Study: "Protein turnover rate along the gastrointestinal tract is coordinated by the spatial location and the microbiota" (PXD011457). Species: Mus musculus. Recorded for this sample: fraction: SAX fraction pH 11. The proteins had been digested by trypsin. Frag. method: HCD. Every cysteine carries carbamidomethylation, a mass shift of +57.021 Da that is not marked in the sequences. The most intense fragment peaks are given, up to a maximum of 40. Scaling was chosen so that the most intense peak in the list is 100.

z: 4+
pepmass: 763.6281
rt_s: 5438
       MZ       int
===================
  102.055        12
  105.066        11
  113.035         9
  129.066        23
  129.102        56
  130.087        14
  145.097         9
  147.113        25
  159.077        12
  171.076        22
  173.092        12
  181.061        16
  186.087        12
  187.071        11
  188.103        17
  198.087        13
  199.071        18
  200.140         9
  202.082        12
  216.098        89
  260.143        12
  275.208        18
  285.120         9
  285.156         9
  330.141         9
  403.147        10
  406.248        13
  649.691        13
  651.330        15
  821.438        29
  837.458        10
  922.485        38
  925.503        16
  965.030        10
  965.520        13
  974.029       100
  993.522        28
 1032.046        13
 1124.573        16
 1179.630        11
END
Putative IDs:
#1 TNNSTANTGEDPSLQRSVSVATGLNMMKK [good]
Mods: none | Precursor error: +2.4 ppm | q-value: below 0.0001 | From protein: BAR/IMD domain-containing adapter protein 2-like 1 (Baiap2l1, Q9DBJ3) | Protein positions: 314-342 | Neutral mass: 3050.483 Da
Ions assigned: y18 2+ = 974.029; b2 = 216.098; y1-H2O = 129.102; y8 = 922.485; y7 = 821.438; y9 = 993.522; y1 = 147.113; y2 = 275.208; b2-NH3 = 199.071; a2 = 188.103; y21 2+ = 1124.573; y17 2+ = 925.503; y5 = 651.330; y1-NH3 = 130.087; y18-NH3 2+ = 965.520; y3 = 406.248; b2-H2O = 198.087; y18 3+ = 649.691; int(AN) = 186.087; int(NS) = 202.082; int(TG) = 159.077; int(MK) = 260.143; imm(E) = 102.055; int(TA) = 173.092; int(GE) = 187.071; y11 = 1179.630; int(TGED) = 403.147; y18-H2O 2+ = 965.030; int(GLN) = 285.156; int(TA-CO) = 145.097; b3 = 330.141